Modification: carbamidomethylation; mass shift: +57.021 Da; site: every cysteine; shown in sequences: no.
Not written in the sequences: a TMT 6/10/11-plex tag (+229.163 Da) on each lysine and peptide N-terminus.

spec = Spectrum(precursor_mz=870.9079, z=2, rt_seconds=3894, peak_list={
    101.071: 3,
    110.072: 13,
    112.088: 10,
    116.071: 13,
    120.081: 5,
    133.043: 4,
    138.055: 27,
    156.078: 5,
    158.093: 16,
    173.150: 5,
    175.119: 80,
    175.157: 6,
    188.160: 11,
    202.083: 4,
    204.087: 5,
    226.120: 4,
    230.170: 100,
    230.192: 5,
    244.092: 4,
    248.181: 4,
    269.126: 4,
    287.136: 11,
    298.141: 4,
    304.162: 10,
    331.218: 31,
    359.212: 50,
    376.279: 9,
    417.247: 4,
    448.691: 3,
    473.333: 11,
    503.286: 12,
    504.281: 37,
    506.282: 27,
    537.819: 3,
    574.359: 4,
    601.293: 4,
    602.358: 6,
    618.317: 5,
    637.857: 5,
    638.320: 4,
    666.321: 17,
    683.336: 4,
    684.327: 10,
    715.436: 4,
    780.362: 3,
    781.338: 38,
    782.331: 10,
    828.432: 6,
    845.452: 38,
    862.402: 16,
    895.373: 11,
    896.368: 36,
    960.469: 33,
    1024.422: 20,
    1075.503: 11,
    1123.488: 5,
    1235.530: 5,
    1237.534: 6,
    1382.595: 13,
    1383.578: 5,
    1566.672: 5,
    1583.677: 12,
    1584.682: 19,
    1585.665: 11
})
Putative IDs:
1. EFCN(deam)DQVNSLER | firm
Molecular formula: C69[13C]4H114N19[15N]O27S; Bonds covered: 11 of 11; Protein: Complement C3 (C3, A0ABI8ASK7); Protein's organism: Felis catus; Observed mass: 1739.801 Da; Order not shown by the fragments: none
Assigned peaks:
* 175.119 = y1
* 304.162 = y2
* 417.247 = y3
* 504.281 = y4
* 618.317 = y5
* 845.452 = y7
* 960.469 = y8
* 1075.503 = y9
* 1235.530 = y10
* 1382.595 = y11
* 359.212 = b1
* 506.282 = b2
* 666.321 = b3
* 781.338 = b4
* 896.368 = b5
* 1024.422 = b6
* 1123.488 = b7
* 1237.534 = b8
* 1566.672 = b11
* 158.093 = y1-NH3
* 287.136 = y2-NH3
* 601.293 = y5-NH3
* 828.432 = y7-NH3
* 331.218 = a1
* 638.320 = a3
* 862.402 = precursor-NH3²⁺
* 202.083 = internal-NS
* 244.092 = internal-DQ
* 101.071 = imm. Q
* 112.088 = imm. R-NH3
* 120.081 = imm. F
* 133.043 = imm. C(cam)
* 230.170 = intact tag

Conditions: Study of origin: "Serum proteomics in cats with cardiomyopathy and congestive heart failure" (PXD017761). The material is from Felis catus. Serum proteins reduced (DTT), alkylated (IAA), acetone-precipitated, trypsin-digested, TMT sixplex labelled with pooled internal standard (126); nanoLC C18 120 min gradient on Q Exactive Plus, positive DDA Top8, HCD. Experimental condition: material: serum. Proteolytic enzyme: trypsin.